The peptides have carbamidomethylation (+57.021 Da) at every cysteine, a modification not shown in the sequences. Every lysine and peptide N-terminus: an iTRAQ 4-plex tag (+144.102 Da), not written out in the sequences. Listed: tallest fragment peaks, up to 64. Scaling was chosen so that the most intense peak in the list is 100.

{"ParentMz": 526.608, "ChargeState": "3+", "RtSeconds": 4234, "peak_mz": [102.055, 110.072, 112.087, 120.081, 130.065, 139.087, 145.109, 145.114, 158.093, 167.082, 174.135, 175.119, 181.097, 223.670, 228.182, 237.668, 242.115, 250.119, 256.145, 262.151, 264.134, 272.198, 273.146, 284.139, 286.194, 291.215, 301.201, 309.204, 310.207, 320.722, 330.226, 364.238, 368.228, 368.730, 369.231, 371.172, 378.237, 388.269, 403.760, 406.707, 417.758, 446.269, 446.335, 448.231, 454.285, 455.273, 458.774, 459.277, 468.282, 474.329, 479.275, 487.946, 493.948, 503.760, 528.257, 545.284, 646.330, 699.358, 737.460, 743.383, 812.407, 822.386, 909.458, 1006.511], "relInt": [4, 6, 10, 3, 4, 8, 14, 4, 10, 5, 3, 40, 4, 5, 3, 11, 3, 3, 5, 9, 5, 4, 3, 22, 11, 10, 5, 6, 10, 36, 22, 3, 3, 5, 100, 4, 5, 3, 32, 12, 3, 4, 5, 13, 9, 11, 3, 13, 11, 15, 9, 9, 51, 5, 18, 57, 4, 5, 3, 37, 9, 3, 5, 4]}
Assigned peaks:
mz,ion
175.119,y1 +R
262.151,y2 +S
448.231,y3 +W
545.284,y4 +P
273.146,y4++
646.330,y5 +T
743.383,y6 +P
474.329,b2 +GK
237.668,b2++
286.194,b3++ +P
158.093,y1-NH3
528.257,y4-NH3
812.407,y7-H3PO4
406.707,y7-H3PO4++
909.458,y8-H3PO4
1006.511,y9-H3PO4
503.760,y9-H3PO4++
737.460,b5-H3PO4
369.231,b5-H3PO4++
417.758,b6-H3PO4++
468.282,b7-H3PO4++
174.135,a1
446.335,a2
493.948,p-H3PO4+++
256.145,internal PW-CO
284.139,internal PW
371.172,internal PWS
112.087,R-NH3 immonium
145.109,whole tag
First choice: GKPPS[Phospho]PTPWSR (prob. 99%)
Modified residues: phosphorylation on S5
Elemental formula: C63[13C]6H109N18[15N]2O20P
Calculated mass: 1576.8007 Da
Explained intensity: 65%
Bonds covered: 8 of 10
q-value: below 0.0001
Protein match: Centrosomal protein CCDC61 (Ccdc61, Q3UJV1)
Protein's organism: Mus musculus
Neutral mass: 1576.802 Da
Order not fixed by the main ion series: G1-K2, P4-S5

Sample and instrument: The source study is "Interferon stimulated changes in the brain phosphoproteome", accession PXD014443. Species: Mus musculus. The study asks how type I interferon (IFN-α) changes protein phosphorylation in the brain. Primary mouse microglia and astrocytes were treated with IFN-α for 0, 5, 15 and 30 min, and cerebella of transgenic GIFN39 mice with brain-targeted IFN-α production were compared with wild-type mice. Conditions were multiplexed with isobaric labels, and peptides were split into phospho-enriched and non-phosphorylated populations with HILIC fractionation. Sample details: material: primary astrocytes; extract: singly phosphorylated peptides; fraction: 2. Digestion: trypsin. Mass spectrometer used: Q Exactive.